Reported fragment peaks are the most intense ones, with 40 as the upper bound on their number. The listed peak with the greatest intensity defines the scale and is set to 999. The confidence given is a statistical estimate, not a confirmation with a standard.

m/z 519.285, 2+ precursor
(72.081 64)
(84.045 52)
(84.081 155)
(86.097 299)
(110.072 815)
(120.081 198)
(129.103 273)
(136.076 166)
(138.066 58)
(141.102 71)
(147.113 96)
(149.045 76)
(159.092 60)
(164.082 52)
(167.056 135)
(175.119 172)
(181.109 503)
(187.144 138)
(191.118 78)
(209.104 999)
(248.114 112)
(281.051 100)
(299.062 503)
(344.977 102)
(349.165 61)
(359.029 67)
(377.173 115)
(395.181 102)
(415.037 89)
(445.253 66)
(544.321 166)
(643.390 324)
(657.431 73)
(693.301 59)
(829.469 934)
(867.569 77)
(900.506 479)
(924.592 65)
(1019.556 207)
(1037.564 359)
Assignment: HAWVVNVGR - 99%
PTMs: none | Calculated mass: 1036.5566 Da | Explained intensity: 61% | Bonds covered: 6 of 8 | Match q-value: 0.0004 | Protein match: D-isomer specific 2-hydroxyacid dehydrogenase NAD-binding domain-containing protein (BJF96_g5813, A0A2J8D4G8) | Species: Verticillium dahliae | Residues whose order the peaks leave open: N6-G8
Fragment assignments:
(72.081 64) <imm V>
(84.045 52) <unassigned>
(84.081 155) <unassigned>
(86.097 299) <unassigned>
(110.072 815) <imm H>
(120.081 198) <unassigned>
(129.103 273) <unassigned>
(136.076 166) <unassigned>
(138.066 58) <unassigned>
(141.102 71) <unassigned>
(147.113 96) <unassigned>
(149.045 76) <unassigned>
(159.092 60) <imm W>
(164.082 52) <unassigned>
(167.056 135) <unassigned>
(175.119 172) <y1>
(181.109 503) <a2>
(187.144 138) <unassigned>
(191.118 78) <unassigned>
(209.104 999) <b2>
(248.114 112) <unassigned>
(281.051 100) <unassigned>
(299.062 503) <unassigned>
(344.977 102) <unassigned>
(349.165 61) <unassigned>
(359.029 67) <unassigned>
(377.173 115) <b3-H2O>
(395.181 102) <b3>
(415.037 89) <unassigned>
(445.253 66) <y4>
(544.321 166) <y5>
(643.390 324) <y6>
(657.431 73) <unassigned>
(693.301 59) <unassigned>
(829.469 934) <y7>
(867.569 77) <unassigned>
(900.506 479) <y8>
(924.592 65) <unassigned>
(1019.556 207) <unassigned>
(1037.564 359) <precursor>

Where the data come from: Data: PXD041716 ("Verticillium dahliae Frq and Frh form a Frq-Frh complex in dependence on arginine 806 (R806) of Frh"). organism=Verticillium dahliae JR2. Conditions of this sample: strain: JR2; material: mycelium; medium: simulated xylem medium; time: 2 days; extract: GFP pull-down eluate. Enzyme: trypsin. The experiment used Q Exactive HF as its mass spectrometer. Fragment m/z values are singly charged equivalents where a charge could be assigned, and as recorded otherwise.